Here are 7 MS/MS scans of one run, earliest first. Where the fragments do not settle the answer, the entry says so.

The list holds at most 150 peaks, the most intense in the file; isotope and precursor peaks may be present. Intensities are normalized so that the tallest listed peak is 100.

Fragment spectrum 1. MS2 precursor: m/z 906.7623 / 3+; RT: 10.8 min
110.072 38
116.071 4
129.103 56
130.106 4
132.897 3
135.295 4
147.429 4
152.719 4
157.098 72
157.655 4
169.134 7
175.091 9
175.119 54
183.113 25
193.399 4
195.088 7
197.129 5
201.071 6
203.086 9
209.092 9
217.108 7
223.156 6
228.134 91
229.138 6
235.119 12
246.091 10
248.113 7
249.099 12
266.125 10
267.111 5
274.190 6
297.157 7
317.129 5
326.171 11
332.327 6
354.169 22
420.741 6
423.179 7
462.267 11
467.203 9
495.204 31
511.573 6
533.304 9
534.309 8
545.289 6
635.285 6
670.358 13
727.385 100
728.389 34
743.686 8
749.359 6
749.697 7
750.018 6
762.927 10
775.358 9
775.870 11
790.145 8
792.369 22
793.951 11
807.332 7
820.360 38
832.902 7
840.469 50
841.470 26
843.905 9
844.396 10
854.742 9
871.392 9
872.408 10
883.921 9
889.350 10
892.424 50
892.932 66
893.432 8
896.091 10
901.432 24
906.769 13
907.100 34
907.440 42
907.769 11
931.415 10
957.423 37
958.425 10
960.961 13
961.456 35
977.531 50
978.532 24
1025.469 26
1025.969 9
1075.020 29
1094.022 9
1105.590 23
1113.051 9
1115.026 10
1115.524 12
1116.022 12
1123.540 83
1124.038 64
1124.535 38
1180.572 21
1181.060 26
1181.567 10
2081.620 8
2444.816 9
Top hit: GVAMNPVEHPHGGGNHQHIGHASTVR, carrying a sodium ion in place of a proton (+21.982 Da) at an undetermined site (confidence 90%)
Assigned peaks: 175.12 (y1 +R), 274.19 (y2 +V), 462.27 (y4 +ST), 533.30 (y5 +A), 670.36 (y6 +H), 727.39 (y7 +G), 840.47 (y8 +I), 420.74 (y8 2+), 977.53 (y9 +H), 1105.59 (y10 +Q), 832.90 (y16 2+), 1025.47 (y19 2+ +E(na)HP), 1075.02 (y20 2+ +V), 1123.54 (y21 2+ +P), 1180.57 (y22 2+ +N), 854.74 (y24 3+ +AM), 157.10 (b2 +GV), 228.13 (b3 +A), 820.36 (b8), 957.42 (b9 +H), 871.39 (b17 2+), 1115.03 (y21-NH3 2+), 931.42 (b18-NH3 2+), 129.10 (a2), 792.37 (a8), 906.77 (prec 3+), 169.13 (internal PV-CO), 175.09 (internal AM-CO), 195.09 (internal HG), 197.13 (internal PV), 203.09 (internal AM), 235.12 (internal HP), 246.09 (internal MN), 266.13 (internal HQ), 317.13 (internal AMN), 110.07 (immonium H), 130.11 (a2 13C), 229.14 (b3 13C), 728.39 (y7 13C), 841.47 (y8 13C), 907.10 (prec 3+ 13C), 907.44 (prec 3+ 13C2), 907.77 (prec 3+ 13C3), 958.43 (b9 13C), 978.53 (y9 13C), 1025.97 (y19 2+ 13C), 1115.52 (y21-NH3 2+ 13C), 1116.02 (y21-NH3 2+ 13C2), 1124.04 (y21 2+ 13C), 1124.54 (y21 2+ 13C2)

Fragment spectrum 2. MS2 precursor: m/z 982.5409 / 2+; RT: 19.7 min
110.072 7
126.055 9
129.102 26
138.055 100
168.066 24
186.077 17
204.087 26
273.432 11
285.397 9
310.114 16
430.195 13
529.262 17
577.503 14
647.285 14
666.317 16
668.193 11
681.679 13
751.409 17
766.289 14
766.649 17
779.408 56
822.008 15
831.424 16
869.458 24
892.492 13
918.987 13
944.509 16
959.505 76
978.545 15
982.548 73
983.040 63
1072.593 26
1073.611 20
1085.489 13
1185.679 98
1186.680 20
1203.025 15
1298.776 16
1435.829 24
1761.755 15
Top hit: VKEGDHIIIGQC(cam)R(me)PLSK (confidence 20%) / VKEGDHLIIGQC(cam)R(me)PLSK (confidence 20%) / other (confidence 60%)
The sequence fits with Ile and with Leu.
Assigned peaks, taking the likeliest candidate: 959.51 (y8), 1072.59 (y9 +I), 1185.68 (y10 +I), 1298.78 (y11 +I), 1435.83 (y12 +H), 529.26 (b5), 666.32 (b6 +H), 779.41 (b7 +I), 892.49 (b8 +I), 129.10 (y1-H2O), 751.41 (a7), 982.55 (prec 2+), 310.11 (internal GDH), 430.20 (internal KEGD), 110.07 (immonium H), 1186.68 (y10 13C)

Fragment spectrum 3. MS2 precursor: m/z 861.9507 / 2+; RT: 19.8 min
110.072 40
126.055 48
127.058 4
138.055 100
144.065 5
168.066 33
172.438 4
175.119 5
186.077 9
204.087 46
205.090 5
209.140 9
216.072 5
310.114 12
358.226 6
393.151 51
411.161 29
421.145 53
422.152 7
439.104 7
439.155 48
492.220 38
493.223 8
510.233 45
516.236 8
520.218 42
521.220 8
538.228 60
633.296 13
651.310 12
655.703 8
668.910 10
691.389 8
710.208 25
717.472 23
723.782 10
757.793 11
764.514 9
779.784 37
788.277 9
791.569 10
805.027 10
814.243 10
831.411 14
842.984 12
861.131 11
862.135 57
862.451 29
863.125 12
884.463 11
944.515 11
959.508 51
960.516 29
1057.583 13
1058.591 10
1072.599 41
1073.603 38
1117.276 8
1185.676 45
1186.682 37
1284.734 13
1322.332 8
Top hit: EGDHVIIGQC(cam)R(me)PLSK (confidence 40%) / other (confidence 60%)
Assigned peaks: 959.51 (y8), 1072.60 (y9 +I), 1185.68 (y10 +I), 1284.73 (y11 +V), 439.16 (b4), 538.23 (b5 +V), 651.31 (b6 +I), 884.46 (y7-H2O), 421.15 (b4-H2O), 520.22 (b5-H2O), 633.30 (b6-H2O), 411.16 (a4), 510.23 (a5), 310.11 (internal GDH), 516.24 (internal GQC(cam)R(me)), 110.07 (immonium H), 422.15 (b4-H2O 13C), 521.22 (b5-H2O 13C), 960.52 (y8 13C), 1073.60 (y9 13C), 1186.68 (y10 13C)

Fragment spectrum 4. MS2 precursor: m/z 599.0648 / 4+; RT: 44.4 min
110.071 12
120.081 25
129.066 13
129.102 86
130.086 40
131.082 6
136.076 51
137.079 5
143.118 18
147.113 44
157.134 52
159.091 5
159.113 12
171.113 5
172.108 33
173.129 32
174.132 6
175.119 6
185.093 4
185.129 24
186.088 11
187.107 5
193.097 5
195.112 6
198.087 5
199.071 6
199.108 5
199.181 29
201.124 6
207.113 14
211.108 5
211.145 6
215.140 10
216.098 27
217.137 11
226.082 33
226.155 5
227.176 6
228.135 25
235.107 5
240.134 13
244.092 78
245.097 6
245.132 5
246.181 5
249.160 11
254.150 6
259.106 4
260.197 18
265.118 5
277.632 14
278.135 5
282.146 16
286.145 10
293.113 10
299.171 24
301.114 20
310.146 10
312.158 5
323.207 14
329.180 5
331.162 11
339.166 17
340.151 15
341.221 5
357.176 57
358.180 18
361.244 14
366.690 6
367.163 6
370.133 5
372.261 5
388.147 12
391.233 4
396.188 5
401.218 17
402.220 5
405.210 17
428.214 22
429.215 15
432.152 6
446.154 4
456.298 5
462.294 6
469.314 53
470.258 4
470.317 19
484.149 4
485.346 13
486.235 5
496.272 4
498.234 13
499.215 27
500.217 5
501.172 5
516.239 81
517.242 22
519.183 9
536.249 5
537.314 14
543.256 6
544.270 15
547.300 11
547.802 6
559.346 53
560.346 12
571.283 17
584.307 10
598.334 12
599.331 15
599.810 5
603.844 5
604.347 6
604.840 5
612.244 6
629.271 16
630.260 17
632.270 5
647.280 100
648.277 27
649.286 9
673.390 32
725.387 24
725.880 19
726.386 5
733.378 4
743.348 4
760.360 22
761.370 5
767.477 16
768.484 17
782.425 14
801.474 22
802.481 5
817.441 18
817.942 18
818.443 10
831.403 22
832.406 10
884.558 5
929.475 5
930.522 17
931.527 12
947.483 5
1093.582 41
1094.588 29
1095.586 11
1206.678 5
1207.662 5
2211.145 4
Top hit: KSN(deam)GQMLAINEIYEKNPTTIK (confidence 95%)
Assigned peaks: 147.11 (y1 +K), 260.20 (y2 +I), 361.24 (y3 +T), 462.29 (y4 +T), 559.35 (y5 +P), 673.39 (y6 +N), 801.47 (y7 +K), 930.52 (y8 +E), 1093.58 (y9 +Y), 547.30 (y9 2+), 1206.68 (y10 +I), 603.84 (y10 2+), 725.39 (y12 2+ +NE), 817.44 (y14 2+ +AI), 331.16 (b3 +KSN(deam)), 516.24 (b5 +GQ), 647.28 (b6 +M), 760.36 (b7 +L), 831.40 (b8 +A), 129.10 (y1-H2O), 130.09 (y1-NH3), 199.11 (b2-NH3), 498.23 (b5-H2O), 499.22 (b5-NH3), 629.27 (b6-H2O), 630.26 (b6-NH3), 743.35 (b7-NH3), 299.17 (internal AIN), 301.11 (internal N(deam)GQ), 339.17 (internal INE-H2O), 357.18 (internal INE), 388.15 (internal SN(deam)GQ), 428.21 (internal AINE), 432.15 (internal N(deam)GQM), 470.26 (internal INEI), 136.08 (immonium Y), 137.08 (immonium Y 13C), 358.18 (internal INE 13C), 500.22 (b5-NH3 13C), 517.24 (b5 13C), 547.80 (y9 2+ 13C), 560.35 (y5 13C), 604.35 (y10 2+ 13C), 761.37 (b7 13C), 802.48 (y7 13C), 817.94 (y14 2+ 13C), 818.44 (y14 2+ 13C2), 832.41 (b8 13C), 931.53 (y8 13C), 1094.59 (y9 13C), 1095.59 (y9 13C2)

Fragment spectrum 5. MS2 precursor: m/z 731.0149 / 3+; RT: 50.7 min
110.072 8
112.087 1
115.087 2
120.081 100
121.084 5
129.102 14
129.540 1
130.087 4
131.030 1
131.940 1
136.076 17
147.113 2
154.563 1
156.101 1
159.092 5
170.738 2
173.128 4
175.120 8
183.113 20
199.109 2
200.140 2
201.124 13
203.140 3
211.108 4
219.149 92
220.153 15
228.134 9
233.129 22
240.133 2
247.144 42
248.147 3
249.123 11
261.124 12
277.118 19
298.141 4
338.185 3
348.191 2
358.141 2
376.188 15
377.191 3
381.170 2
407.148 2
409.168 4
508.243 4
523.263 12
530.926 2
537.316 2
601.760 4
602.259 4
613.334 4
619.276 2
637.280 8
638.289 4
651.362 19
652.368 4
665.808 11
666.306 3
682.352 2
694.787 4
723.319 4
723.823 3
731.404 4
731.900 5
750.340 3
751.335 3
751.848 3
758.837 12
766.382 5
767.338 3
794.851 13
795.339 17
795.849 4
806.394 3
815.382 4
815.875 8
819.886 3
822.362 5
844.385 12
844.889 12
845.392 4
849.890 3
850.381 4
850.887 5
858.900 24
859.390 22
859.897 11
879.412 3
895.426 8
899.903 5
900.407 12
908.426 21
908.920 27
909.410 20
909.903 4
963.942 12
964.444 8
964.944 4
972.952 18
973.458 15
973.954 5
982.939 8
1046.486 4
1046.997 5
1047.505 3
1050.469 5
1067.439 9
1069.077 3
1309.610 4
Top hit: VFEVSLADLQGDEDNAYRK plus a sodium ion in place of a proton (+21.982 Da), site not determined (confidence 90%)
Assigned peaks: 147.11 (y1 +K), 537.32 (y4 +AYR), 651.36 (y5 +N), 766.38 (y6 +D), 895.43 (y7 +E), 665.81 (y11 2+), 723.32 (y12 2+ +D), 758.84 (y13 2+ +A), 815.38 (y14 2+ +L), 858.90 (y15 2+ +S), 908.43 (y16 2+ +V), 972.95 (y17 2+ +E), 1046.49 (y18 2+ +F), 247.14 (b2 +VF), 376.19 (b3 +E), 129.10 (y1-H2O), 130.09 (y1-NH3), 849.89 (y15-H2O 2+), 850.38 (y15-NH3 2+), 963.94 (y17-H2O 2+), 219.15 (a2), 348.19 (a3), 173.13 (internal SL-CO), 183.11 (internal SL-H2O), 201.12 (internal SL), 249.12 (internal FE-CO), 277.12 (internal FE), 112.09 (immonium R-NH3), 120.08 (immonium F), 136.08 (immonium Y), 121.08 (immonium F 13C), 220.15 (a2 13C), 248.15 (b2 13C), 377.19 (b3 13C), 652.37 (y5 13C), 666.31 (y11 2+ 13C), 723.82 (y12 2+ 13C), 850.89 (y15-NH3 2+ 13C), 964.44 (y17-H2O 2+ 13C), 964.94 (y17-H2O 2+ 13C2), 973.46 (y17 2+ 13C), 973.95 (y17 2+ 13C2)

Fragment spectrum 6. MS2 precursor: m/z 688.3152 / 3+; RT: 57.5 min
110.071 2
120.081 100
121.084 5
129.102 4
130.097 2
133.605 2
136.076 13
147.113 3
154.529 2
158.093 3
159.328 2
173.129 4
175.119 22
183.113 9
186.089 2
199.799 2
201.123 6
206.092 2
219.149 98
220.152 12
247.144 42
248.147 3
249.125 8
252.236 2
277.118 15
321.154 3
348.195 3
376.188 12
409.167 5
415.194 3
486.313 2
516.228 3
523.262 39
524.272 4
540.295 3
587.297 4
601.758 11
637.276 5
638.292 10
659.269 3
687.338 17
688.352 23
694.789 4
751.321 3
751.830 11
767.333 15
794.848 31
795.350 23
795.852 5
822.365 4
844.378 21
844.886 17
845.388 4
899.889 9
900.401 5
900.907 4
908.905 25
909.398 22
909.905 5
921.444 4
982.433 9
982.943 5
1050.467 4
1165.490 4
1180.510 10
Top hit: VFEVSLADLQGDEDNAYR with a sodium ion in place of a proton (+21.982 Da); the site is not settled (confidence 90%)
Assigned peaks: 175.12 (y1 +R), 523.26 (y4 +NAY), 638.29 (y5 +D), 767.33 (y6 +E), 601.76 (y10 2+), 659.27 (y11 2+ +D), 694.79 (y12 2+ +A), 794.85 (y14 2+ +SL), 844.38 (y15 2+ +V), 908.91 (y16 2+ +E), 982.43 (y17 2+ +F), 247.14 (b2 +VF), 376.19 (b3 +E), 158.09 (y1-NH3), 321.15 (y2-NH3), 899.89 (y16-H2O 2+), 219.15 (a2), 348.20 (a3), 173.13 (internal SL-CO), 183.11 (internal SL-H2O), 186.09 (internal QG), 201.12 (internal SL), 249.13 (internal FE-CO), 277.12 (internal FE), 120.08 (immonium F), 136.08 (immonium Y), 121.08 (immonium F 13C), 220.15 (a2 13C), 248.15 (b2 13C), 795.35 (y14 2+ 13C), 795.85 (y14 2+ 13C2), 844.89 (y15 2+ 13C), 845.39 (y15 2+ 13C2), 982.94 (y17 2+ 13C)

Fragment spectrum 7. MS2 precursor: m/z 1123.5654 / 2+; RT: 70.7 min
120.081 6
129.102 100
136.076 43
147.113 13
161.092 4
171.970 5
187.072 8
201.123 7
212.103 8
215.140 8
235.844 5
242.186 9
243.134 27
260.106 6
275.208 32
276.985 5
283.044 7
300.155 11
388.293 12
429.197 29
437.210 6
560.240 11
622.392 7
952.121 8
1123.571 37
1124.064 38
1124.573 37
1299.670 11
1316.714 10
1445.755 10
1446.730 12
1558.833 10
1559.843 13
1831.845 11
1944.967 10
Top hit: ADLEMQIESLTEELAYLKK, carrying a sodium ion in place of a proton (+21.982 Da) at an undetermined site (confidence 90%)
Assigned peaks: 147.11 (y1 +K), 275.21 (y2 +K), 388.29 (y3 +L), 622.39 (y5 +AY), 1316.71 (y11), 1445.76 (y12 +E), 1558.83 (y13 +I), 187.07 (b2 +AD), 300.16 (b3 +L), 429.20 (b4 +E), 560.24 (b5 +M), 129.10 (y1-H2O), 1299.67 (y11-NH3), 1123.57 (prec 2+), 201.12 (internal SL), 215.14 (internal LT), 242.19 (internal LK), 243.13 (internal LE), 260.11 (internal MQ), 136.08 (immonium Y), 1124.06 (prec 2+ 13C), 1124.57 (prec 2+ 13C2), 1559.84 (y13 13C)

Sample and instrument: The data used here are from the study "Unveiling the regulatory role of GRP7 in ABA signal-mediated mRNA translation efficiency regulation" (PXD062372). The sample was obtained from Arabidopsis thaliana. The study examines how abscisic acid signalling regulates mRNA translation efficiency in Arabidopsis through the RNA-binding proteins GRP7 and GRP8. In this proteomics part, FLAG-tagged ribosomal protein eL18 was immunoprecipitated from transgenic seedlings to identify ribosome-associated proteins, with wild-type Col-0 seedlings as the negative control. Conditions of this sample: material: seedlings, 3 days old; strain: Col-0; genotype: pACTIN2::FLAG-eL18y transgenic; extract: anti-FLAG immunoprecipitate; method: in-gel digest, nanoLC-MS/MS Q Exactive. The protease here was trypsin. Precursor fragmentation: HCD.